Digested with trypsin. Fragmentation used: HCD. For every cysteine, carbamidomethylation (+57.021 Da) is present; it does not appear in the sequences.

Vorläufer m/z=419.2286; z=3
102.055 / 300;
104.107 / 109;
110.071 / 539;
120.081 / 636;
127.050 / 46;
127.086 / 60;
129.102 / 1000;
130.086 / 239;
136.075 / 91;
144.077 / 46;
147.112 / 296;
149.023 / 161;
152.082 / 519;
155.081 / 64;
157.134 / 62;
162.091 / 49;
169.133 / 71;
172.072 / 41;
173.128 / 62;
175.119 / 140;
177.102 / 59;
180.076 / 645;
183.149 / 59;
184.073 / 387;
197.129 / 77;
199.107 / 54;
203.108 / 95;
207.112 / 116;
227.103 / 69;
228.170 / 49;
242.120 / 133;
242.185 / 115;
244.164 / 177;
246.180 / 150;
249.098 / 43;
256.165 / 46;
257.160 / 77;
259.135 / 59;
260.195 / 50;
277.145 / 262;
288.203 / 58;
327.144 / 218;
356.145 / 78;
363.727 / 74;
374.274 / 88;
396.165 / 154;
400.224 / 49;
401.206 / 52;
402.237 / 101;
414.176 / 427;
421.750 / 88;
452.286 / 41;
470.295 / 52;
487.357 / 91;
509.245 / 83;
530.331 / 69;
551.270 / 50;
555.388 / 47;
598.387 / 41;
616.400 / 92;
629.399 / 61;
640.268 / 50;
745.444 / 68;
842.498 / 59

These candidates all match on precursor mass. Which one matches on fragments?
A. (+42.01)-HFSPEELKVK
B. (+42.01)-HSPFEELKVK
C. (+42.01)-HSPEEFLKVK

Answer A: (+42.01)-HFSPEELKVK.

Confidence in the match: 0.99
Labelled peaks: 102.055 -> Imm-E, 110.071 -> Imm-H, 120.081 -> Imm-F, 129.102 -> y1-H2O, 130.086 -> y1-NH3, 147.112 -> y1, 152.082 -> a1, 180.076 -> b1, 199.107 -> int PE-CO, 227.103 -> int PE, 228.170 -> y2-H2O, 242.185 -> int LK, 246.180 -> y2, 327.144 -> b2, 356.145 -> int PEE, 374.274 -> y3, 396.165 -> b3-H2O, 414.176 -> b3, 421.750 -> y7++, 470.295 -> int ELKV, 487.357 -> y4, 598.387 -> y5-H2O, 616.400 -> y5, 640.268 -> b5, 745.444 -> y6, 842.498 -> y7